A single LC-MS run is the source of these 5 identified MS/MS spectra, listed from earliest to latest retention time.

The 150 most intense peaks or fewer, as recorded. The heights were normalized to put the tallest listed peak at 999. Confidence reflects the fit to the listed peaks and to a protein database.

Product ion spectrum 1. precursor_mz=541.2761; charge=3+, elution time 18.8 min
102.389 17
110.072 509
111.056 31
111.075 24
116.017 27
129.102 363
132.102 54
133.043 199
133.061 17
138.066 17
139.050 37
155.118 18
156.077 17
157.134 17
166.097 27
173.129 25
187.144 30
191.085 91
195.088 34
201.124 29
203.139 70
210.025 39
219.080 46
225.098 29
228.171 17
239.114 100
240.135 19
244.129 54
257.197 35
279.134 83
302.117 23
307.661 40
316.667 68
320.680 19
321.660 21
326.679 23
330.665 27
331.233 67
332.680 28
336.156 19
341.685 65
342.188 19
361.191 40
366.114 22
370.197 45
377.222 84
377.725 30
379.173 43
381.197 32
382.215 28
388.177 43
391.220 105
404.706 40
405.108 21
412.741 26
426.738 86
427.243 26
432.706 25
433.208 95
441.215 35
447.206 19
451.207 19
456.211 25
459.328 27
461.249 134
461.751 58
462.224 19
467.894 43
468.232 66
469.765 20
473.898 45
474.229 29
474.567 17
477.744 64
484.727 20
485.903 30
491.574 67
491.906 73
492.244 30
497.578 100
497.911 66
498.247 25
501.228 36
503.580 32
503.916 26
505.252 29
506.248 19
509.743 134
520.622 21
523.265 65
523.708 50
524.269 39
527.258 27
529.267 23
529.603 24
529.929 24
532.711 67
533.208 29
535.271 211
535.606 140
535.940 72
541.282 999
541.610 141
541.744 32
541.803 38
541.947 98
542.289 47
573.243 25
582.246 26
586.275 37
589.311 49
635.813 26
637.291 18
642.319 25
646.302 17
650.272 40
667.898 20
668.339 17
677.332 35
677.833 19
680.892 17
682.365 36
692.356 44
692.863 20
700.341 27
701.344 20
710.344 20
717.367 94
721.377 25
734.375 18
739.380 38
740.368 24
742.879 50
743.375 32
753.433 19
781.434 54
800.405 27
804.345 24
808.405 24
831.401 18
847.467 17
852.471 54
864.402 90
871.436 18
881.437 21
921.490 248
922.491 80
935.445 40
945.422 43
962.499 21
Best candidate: HTINGHN(+0.98)C(+57.02)EVKKAL
Match probability: 0.99
Close rivals: none close
PTMs: deamidation on N7 and carbamidomethylation on C8; Explained intensity: 27%
Peak annotations: 132.10 = y1, 203.14 = y2, 331.23 = y3, 459.33 = y4, 847.47 = y7, 962.50 = y8, 635.81 = y11(2+), 692.36 = y12(2+), 742.88 = y13(2+), 239.11 = b2, 523.27 = b5, 330.67 = b6(2+), 388.18 = b7(2+), 532.71 = b9(2+), 582.25 = b10(2+), 646.30 = b11(2+), 710.34 = b12(2+), 111.06 = b2-18(2+), 505.25 = b5-18, 321.66 = b6-18(2+), 379.17 = b7-18(2+), 523.71 = b9-18(2+), 573.24 = b10-18(2+), 637.29 = b11-18(2+), 535.27 = precursor-18(3+), 405.11 = int. N(+0.98)C(+57.02)E, 110.07 = imm(H), 133.04 = imm(C(cam)), 111.08 = imm(H) 13C, 524.27 = b5 13C, 533.21 = b9(2+) 13C, 535.61 = precursor-18(3+) 13C, 535.94 = precursor-18(3+) 13C2, 692.86 = y12(2+) 13C, 743.38 = y13(2+) 13C

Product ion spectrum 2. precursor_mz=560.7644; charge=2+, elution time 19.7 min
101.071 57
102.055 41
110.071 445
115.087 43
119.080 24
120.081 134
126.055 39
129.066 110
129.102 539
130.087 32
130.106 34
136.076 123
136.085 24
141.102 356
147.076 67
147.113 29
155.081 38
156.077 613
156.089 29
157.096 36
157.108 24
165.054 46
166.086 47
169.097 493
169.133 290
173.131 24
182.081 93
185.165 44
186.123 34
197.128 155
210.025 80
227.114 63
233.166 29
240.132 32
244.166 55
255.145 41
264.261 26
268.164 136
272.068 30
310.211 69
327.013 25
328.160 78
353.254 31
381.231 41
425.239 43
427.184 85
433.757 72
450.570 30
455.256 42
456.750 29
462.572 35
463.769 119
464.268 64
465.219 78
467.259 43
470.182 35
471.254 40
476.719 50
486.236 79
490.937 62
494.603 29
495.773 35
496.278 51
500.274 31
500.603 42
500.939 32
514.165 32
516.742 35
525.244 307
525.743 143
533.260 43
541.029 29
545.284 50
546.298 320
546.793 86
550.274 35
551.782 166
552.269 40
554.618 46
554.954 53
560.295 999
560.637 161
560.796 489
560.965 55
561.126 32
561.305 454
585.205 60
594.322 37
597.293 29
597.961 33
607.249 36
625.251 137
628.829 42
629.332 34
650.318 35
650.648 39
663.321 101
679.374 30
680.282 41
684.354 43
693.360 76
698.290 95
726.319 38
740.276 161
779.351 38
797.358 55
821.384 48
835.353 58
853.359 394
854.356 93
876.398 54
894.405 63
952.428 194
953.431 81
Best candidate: APVLDC(+57.02)HTAH
Match probability: 0.99
Close rivals: none close
PTMs: carbamidomethylation on C6; Explained intensity: 41%
Peak annotations: 156.08 = y1, 227.11 = y2, 328.16 = y3, 465.22 = y4, 625.25 = y5, 740.28 = y6, 853.36 = y7, 427.18 = y7(2+), 952.43 = y8, 476.72 = y8(2+), 525.24 = y9(2+), 169.10 = b2, 268.16 = b3, 496.28 = b5, 894.41 = b8, 835.35 = y7-18, 876.40 = b8-18, 141.10 = a2, 169.13 = int. PV-28, 197.13 = int. PV, 310.21 = int. PVL, 425.24 = int. PVLD, 470.18 = int. C(+57.02)HTA, 110.07 = imm(H), 525.74 = y9(2+) 13C, 854.36 = y7 13C, 953.43 = y8 13C

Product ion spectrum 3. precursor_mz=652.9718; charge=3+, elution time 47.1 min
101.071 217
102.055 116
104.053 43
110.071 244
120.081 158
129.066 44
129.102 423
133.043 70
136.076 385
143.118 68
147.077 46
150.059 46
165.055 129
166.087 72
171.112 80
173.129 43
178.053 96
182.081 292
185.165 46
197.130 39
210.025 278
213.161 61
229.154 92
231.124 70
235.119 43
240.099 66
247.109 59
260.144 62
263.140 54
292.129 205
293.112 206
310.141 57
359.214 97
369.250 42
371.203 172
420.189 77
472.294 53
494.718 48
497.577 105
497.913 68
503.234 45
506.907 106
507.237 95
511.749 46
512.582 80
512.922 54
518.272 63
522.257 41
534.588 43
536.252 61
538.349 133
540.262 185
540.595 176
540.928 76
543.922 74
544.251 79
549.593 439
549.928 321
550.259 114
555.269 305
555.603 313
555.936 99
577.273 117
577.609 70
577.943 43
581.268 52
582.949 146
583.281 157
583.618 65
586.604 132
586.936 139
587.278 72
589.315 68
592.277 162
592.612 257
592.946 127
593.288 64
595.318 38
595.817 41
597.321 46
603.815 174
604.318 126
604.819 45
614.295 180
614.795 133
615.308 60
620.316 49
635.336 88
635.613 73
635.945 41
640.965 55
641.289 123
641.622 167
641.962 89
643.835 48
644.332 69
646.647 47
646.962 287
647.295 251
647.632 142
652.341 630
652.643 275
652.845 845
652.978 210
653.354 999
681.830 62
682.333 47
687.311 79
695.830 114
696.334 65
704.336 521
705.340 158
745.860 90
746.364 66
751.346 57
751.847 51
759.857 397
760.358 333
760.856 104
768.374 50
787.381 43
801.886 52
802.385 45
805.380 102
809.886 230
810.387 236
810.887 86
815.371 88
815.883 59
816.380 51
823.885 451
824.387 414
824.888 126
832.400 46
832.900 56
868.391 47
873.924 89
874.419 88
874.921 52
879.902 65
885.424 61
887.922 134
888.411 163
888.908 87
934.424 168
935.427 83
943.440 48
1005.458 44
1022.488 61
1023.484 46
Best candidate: RVDFADTEHRYQQQY picked at isotope +1
Match probability: 0.99
Close rivals: none close
PTMs: none; Explained intensity: 38%
Peak annotations: 182.08 = y1, 310.14 = y2, 885.42 = y6, 1022.49 = y7, 511.75 = y7(2+), 371.20 = b3, 518.27 = b4, 589.32 = b5, 704.34 = b6, 805.38 = b7, 934.42 = b8, 536.25 = b9(2+), 614.30 = b10(2+), 695.83 = b11(2+), 759.86 = b12(2+), 823.89 = b13(2+), 887.92 = b14(2+), 292.13 = y2-18, 293.11 = y2-17, 420.19 = y3-18, 868.39 = y6-17, 1005.46 = y7-17, 503.23 = y7-17(2+), 120.08 = b2-17(2+), 687.31 = b6-17, 787.38 = b7-18, 751.35 = b12-17(2+), 815.37 = b13-17(2+), 646.96 = precursor-17(3+), 652.64 = precursor(3+), 101.07 = imm(Q), 102.06 = imm(E), 110.07 = imm(H), 136.08 = imm(Y), 614.80 = b10(2+) 13C, 647.30 = precursor-17(3+) 13C, 647.63 = precursor-17(3+) 13C2, 652.98 = precursor(3+) 13C, 696.33 = b11(2+) 13C, 705.34 = b6 13C, 751.85 = b12-17(2+) 13C, 760.36 = b12(2+) 13C, 760.86 = b12(2+) 13C2, 824.39 = b13(2+) 13C, 824.89 = b13(2+) 13C2, 935.43 = b8 13C, 1023.48 = y7 13C

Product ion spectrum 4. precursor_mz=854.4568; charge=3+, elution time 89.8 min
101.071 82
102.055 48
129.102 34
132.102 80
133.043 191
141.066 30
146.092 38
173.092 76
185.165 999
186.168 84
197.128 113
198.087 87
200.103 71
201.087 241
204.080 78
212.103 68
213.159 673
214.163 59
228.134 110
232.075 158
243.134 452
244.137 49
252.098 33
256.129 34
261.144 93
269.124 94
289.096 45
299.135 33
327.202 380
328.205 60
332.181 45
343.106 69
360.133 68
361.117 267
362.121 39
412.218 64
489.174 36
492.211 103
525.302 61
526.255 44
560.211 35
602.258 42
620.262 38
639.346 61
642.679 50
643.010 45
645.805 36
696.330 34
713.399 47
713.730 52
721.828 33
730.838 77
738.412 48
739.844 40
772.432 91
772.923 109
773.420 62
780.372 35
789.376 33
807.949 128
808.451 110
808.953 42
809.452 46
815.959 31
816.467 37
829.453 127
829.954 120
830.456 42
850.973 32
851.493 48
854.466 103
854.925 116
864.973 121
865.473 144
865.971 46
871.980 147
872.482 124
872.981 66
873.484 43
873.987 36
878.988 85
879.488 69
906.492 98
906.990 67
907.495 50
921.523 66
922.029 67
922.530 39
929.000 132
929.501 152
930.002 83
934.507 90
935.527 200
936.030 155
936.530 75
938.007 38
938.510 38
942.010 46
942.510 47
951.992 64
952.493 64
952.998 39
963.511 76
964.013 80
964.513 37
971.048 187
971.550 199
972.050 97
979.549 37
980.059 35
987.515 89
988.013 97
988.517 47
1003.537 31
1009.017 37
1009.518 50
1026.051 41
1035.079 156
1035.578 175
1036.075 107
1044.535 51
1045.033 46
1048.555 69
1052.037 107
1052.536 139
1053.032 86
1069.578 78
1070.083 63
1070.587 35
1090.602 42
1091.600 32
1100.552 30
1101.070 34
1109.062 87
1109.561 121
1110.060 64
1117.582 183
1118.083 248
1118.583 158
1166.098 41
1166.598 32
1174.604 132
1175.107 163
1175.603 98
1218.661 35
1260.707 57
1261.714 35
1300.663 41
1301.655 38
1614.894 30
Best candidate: VINPSGGLISKGHPLGATGLAQC(+57.02)AEL picked at isotope +1
Match probability: 0.90
Close rivals: none close
PTMs: carbamidomethylation on C23; Explained intensity: 58%
Peak annotations: 132.10 = y1, 261.14 = y2, 332.18 = y3, 492.21 = y4, 1300.66 = y13, 1117.58 = y23(2+), 1174.60 = y24(2+), 213.16 = b2, 327.20 = b3, 738.41 = b8, 851.49 = b9, 1260.71 = b13, 878.99 = b19(2+), 935.53 = b20(2+), 971.05 = b21(2+), 1035.08 = b22(2+), 243.13 = y2-18, 602.26 = y5-18, 1109.06 = y23-17(2+), 1166.10 = y24-17(2+), 525.30 = b11-17(2+), 185.17 = a2, 173.09 = int. AT, 200.10 = int. AQ, 201.09 = int. AE, 204.08 = int. C(+57.02)A-28, 212.10 = int. NP, 228.13 = int. IN, 232.08 = int. C(+57.02)A, 289.10 = int. QC(+57.02), 299.14 = int. NPS, 343.11 = int. C(+57.02)AE-18, 360.13 = int. AQC(+57.02), 361.12 = int. C(+57.02)AE, 412.22 = int. INPS, 489.17 = int. QC(+57.02)AE, 101.07 = imm(Q), 102.06 = imm(E), 133.04 = imm(C(cam)), 186.17 = a2 13C, 214.16 = b2 13C, 244.14 = y2-18 13C, 328.21 = b3 13C, 362.12 = int. C(+57.02)AE 13C, 879.49 = b19(2+) 13C, 936.03 = b20(2+) 13C, 936.53 = b20(2+) 13C2, 971.55 = b21(2+) 13C, 972.05 = b21(2+) 13C2, 1035.58 = b22(2+) 13C, 1036.08 = b22(2+) 13C2, 1109.56 = y23-17(2+) 13C, 1110.06 = y23-17(2+) 13C2, 1118.08 = y23(2+) 13C, 1118.58 = y23(2+) 13C2, 1166.60 = y24-17(2+) 13C, 1175.11 = y24(2+) 13C, 1175.60 = y24(2+) 13C2, 1261.71 = b13 13C, 1301.66 = y13 13C

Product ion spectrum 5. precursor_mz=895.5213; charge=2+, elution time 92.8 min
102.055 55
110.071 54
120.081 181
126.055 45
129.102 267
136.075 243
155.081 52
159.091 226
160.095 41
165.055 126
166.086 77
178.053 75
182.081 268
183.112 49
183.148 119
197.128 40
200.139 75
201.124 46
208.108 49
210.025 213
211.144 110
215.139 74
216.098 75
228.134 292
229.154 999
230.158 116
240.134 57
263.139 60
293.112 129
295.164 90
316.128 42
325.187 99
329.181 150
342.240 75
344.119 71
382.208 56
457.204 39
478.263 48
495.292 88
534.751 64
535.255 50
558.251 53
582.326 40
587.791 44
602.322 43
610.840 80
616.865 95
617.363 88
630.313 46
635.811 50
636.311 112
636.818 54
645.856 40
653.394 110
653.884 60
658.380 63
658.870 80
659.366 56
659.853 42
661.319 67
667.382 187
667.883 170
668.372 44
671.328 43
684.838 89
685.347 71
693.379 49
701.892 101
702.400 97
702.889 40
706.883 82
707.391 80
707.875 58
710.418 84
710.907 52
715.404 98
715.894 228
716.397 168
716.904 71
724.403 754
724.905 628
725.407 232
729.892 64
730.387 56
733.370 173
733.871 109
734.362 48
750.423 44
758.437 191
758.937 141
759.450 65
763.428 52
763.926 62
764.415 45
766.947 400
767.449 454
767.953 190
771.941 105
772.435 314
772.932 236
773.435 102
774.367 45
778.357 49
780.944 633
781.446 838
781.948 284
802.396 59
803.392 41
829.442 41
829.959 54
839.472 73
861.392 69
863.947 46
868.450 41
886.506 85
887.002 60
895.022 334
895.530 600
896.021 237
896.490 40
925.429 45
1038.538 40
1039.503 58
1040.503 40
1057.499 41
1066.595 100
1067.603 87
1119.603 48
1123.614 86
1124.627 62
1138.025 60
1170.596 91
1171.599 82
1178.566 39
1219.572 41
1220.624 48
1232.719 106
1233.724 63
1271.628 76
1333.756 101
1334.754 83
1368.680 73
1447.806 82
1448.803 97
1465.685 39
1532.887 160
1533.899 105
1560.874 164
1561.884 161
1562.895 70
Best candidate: INTPRKEGGLGPLNIPL picked at isotope +1
Match probability: 0.99
Close rivals: none close
PTMs: none; Explained intensity: 54%
Peak annotations: 229.15 = y2, 342.24 = y3, 228.13 = b2, 329.18 = b3, 839.47 = b7, 1066.60 = b10, 1123.61 = b11, 610.84 = b12(2+), 1333.76 = b13, 667.38 = b13(2+), 1447.81 = b14, 724.40 = b14(2+), 1560.87 = b15, 780.94 = b15(2+), 211.14 = y2-18, 829.96 = y16-17(2+), 602.32 = b12-17(2+), 658.38 = b13-18(2+), 658.87 = b13-17(2+), 715.40 = b14-18(2+), 715.89 = b14-17(2+), 771.94 = b15-18(2+), 772.44 = b15-17(2+), 200.14 = a2, 1532.89 = a15, 886.51 = precursor-17(2+), 895.02 = precursor(2+), 155.08 = int. GP, 216.10 = int. NT, 325.19 = int. PLN, 382.21 = int. GPLN, 102.06 = imm(E), 230.16 = y2 13C, 659.37 = b13-17(2+) 13C, 667.88 = b13(2+) 13C, 716.40 = b14-17(2+) 13C, 716.90 = b14-17(2+) 13C2, 724.91 = b14(2+) 13C, 725.41 = b14(2+) 13C2, 772.93 = b15-17(2+) 13C, 773.44 = b15-17(2+) 13C2, 781.45 = b15(2+) 13C, 781.95 = b15(2+) 13C2, 887.00 = precursor-17(2+) 13C, 895.53 = precursor(2+) 13C, 1067.60 = b10 13C, 1124.63 = b11 13C, 1334.75 = b13 13C, 1448.80 = b14 13C, 1533.90 = a15 13C, 1561.88 = b15 13C, 1562.90 = b15 13C2

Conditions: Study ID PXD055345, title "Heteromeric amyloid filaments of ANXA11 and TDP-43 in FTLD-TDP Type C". Sample species: Homo sapiens. Sarkosyl-insoluble filaments, HFIP disassembly, urea, reduction/alkylation, chymotrypsin digestion, STAGE-tip fractionation (5-60% MeCN), nanoLC C18, Q Exactive Plus, DDA top15. Recorded for this sample: material: prefrontal cortex, sarkosyl-insoluble filament extract; clinical group: FTLD-TDP type C; extract: sarkosyl-insoluble, chymotrypsin digest; fraction: 2. Proteins were digested with chymotrypsin. Instrument and fragmentation method: Q Exactive Plus, HCD.